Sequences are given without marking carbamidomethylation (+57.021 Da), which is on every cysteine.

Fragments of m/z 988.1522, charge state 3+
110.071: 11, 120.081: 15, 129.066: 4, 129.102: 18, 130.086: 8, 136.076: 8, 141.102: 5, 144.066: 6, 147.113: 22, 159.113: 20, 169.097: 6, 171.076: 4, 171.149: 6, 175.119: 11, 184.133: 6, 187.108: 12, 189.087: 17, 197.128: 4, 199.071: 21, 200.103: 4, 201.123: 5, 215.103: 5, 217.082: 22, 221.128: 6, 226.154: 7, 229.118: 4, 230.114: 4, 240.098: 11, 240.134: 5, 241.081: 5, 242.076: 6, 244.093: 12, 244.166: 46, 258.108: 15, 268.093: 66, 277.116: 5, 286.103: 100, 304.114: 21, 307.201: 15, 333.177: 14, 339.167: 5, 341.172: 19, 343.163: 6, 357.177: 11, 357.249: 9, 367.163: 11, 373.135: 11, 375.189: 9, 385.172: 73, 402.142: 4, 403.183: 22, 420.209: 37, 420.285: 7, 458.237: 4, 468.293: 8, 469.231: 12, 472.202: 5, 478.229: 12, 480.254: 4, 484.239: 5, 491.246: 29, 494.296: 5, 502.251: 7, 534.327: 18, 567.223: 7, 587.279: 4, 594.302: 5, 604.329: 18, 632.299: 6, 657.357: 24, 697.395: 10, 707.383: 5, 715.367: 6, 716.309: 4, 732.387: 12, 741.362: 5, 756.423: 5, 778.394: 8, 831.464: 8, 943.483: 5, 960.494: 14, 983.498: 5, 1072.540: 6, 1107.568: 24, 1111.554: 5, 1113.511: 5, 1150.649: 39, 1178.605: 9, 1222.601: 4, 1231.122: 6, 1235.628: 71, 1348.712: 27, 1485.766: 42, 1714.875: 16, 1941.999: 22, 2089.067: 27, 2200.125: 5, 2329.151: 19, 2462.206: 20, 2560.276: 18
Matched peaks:
imm H	110.07
imm F	120.08
internal GA	129.07
y1-H2O	129.10
y1-NH3	130.09
y1	147.11
internal SV-CO	159.11
internal SV-H2O	169.10
internal SV	187.11
a2	189.09
b2-H2O	199.07
internal EV-CO	201.12
internal VD	215.10
b2	217.08
internal EV	229.12
internal TQ	230.11
internal QE-H2O	240.10
internal DQ	244.09
internal QE	258.11
internal EF	277.12
b3-H2O	286.10
b3	304.11
y3	333.18
internal EVQ-H2O	339.17
internal VDQ	343.16
internal EVQ	357.18
internal DQE	373.14
a4	375.19
b4-H2O	385.17
b4	403.18
y4	420.21
internal VDQE	472.20
internal ITQH	480.25
b5-H2O	484.24
y5	491.25
b5	502.25
y6	604.33
y7-NH3	715.37
y7	732.39
y8	831.46
y9	960.49
y10	1107.57
y11	1178.61
y23-NH3^2+	1222.60
y12	1235.63
y13	1348.71
y14	1485.77
y16	1714.88
y19	1942.00
y20	2089.07
y22-NH3	2329.15
y24	2560.28
Match: DTSVVDQEFGGITQHIGAFEVQLASGEK
Est. probability: 0.99
Could also be: none in contention
Mods: none | Precursor error: -0.3 ppm | Bonds covered: 20 of 27 | Order not fixed by the main ion series: D1-T2, D6-E8, G10-I12, T13-Q14, G26-E27

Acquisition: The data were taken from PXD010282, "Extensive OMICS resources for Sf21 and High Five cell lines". The study's record names Spodoptera frugiperda and Trichoplusia ni. Conditions of this sample: strain: Sf21; material: cells; extract: tryptic peptides, high pH reversed-phase prefractionated; method: MaxQuant Andromeda peak list, HCD FTMS. The protein sample was treated with trypsin for digestion. The software merged each recognised isotope cluster into one peak at charge 1.